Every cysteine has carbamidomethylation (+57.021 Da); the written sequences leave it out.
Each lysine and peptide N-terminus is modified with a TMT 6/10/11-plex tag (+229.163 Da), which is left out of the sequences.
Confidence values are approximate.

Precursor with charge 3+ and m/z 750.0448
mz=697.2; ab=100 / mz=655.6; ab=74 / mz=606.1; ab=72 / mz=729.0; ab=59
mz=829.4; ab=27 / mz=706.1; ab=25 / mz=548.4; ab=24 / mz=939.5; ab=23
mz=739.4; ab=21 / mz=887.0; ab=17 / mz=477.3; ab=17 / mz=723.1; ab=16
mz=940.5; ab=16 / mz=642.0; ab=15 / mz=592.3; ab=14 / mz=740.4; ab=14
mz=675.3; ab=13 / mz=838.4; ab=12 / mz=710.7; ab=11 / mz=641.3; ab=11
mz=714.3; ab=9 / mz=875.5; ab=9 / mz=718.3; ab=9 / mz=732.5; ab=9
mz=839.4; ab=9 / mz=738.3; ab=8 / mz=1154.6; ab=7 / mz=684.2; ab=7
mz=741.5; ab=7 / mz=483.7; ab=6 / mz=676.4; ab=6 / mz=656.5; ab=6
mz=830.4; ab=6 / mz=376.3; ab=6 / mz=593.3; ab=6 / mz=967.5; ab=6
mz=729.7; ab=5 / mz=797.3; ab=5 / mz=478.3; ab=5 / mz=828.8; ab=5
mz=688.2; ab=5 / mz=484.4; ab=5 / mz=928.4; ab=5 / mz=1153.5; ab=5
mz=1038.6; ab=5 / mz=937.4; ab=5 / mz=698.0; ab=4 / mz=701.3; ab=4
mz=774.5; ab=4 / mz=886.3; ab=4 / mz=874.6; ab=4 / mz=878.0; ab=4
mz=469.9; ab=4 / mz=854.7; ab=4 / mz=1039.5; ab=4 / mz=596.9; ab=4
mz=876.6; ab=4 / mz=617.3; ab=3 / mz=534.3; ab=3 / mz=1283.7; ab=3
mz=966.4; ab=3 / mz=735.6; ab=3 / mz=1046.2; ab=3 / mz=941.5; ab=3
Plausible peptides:
  QGSPTEHEDVTVM(+15.99)DTK	99%
Elemental formula: C88[13C]8H156N22[15N]2O35S | Monoisotopic mass: 2247.1095 Da | Explained intensity: 62% | Cleavages seen: 10 of 15 | Protein's organism: Homo sapiens | Measured neutral mass: 2247.113 Da | Residues the ladder does not order: Q1-E6
Peak annotations: 376.3 y1; 477.3 y2; 592.3 y3; 739.4 y4; 838.4 y5; 939.5 y6; 1038.6 y7; 1153.5 y8; 642.0 y9 2+; 710.7 y10 2+; 829.4 b6; 966.4 b7; 483.7 b7 2+; 548.4 b8 2+; 606.1 b9 2+; 655.6 b10 2+; 706.1 b11 2+; 828.8 b13 2+; 886.3 b14 2+; 697.2 b11-H2O 2+ or b11-NH3 2+; 478.3 y2 iso1; 593.3 y3 iso1; 830.4 b6 iso1; 940.5 y6 iso1; 1039.5 y7 iso1

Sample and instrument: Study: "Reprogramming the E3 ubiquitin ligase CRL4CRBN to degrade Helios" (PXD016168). In terms of species, the sample is from Homo sapiens. Recorded for this sample: run type: fraction series; strain: Jurkat; material: cells; health: T-cell acute lymphoblastic leukemia cell line; time: 4 hours; tmt channels: vehicle (DMSO) x3, ALV1 1 µM, ALV2 1 µM; fraction: 4. Digestion protease: trypsin. Measured on Orbitrap Fusion Lumos (CID). Fragment tolerance: 0.5 m/z.